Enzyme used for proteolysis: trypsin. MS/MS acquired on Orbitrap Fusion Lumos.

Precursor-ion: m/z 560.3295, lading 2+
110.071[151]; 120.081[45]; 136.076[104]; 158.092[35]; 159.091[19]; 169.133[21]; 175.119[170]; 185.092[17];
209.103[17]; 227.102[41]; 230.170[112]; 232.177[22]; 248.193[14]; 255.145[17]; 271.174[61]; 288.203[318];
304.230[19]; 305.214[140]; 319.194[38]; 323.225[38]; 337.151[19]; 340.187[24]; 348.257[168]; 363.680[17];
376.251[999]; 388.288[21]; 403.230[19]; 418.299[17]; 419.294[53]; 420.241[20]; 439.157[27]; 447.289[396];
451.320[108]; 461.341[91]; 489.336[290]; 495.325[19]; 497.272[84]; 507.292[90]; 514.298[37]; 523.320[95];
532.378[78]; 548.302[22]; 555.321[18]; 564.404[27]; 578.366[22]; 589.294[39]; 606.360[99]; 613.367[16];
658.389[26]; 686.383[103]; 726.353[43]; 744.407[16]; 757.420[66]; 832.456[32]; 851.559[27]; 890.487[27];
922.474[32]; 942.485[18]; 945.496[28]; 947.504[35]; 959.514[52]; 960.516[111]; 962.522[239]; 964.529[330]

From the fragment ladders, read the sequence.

Neutral mass 1118.644 Da (precursor m/z 560.3295, 2+).

y ions, from the C-terminus, starting at water plus a proton (19.018):
y1 175.119: +156.101 = R
y2 288.203: +113.084 = L/I
y4 514.298: +226.095 = a gap, perhaps E + P
y5 613.367: +99.069 = V
y6 744.407: +131.040 = M
Interval from the last y ion to the full peptide (MH+): 375.24 = A with the terminal +304.21

b series from the N-terminal end, starting value H+ (1.007):
b1 376.251: +375.244 = A with the terminal +304.21
b2 507.292: +131.041 = M
b3 606.360: +99.068 = V
b5 832.456: +226.096 = a gap, perhaps E + P
The gap from the last b ion to the whole peptide (MH+, less water) is 269.19, which corresponds to a gap, perhaps L/I + R

Reading, N- to C-terminus: [TMTpro]-AMV[gap 226.096]LR (unresolved stretches are given as masses). L stands for leucine or isoleucine, which have the same mass.

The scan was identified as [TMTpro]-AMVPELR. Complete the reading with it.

Gap 226.096 -> PE (226.095)
Whole peptide: calculated 1118.644 Da, measured 1118.644.

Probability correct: 95%
Fragment matches:
mz,ion
158.09,y1-NH3
175.12,y1
271.17,y2-NH3
288.20,y2
305.21,intact tag
340.19,PEL internal
348.26,a1
376.25,b1
497.27,y4-NH3
507.29,b2
514.30,y4
578.37,a3
606.36,b3
613.37,y5
744.41,y6
832.46,b5
Probably co-isolated: [TMTpro]-AFYAPVHADDLR/3 at m/z 560.30, with y3 403.23, b2 523.32, y5 589.29, b3 686.38, y6 726.35, b4 757.42, y8 922.47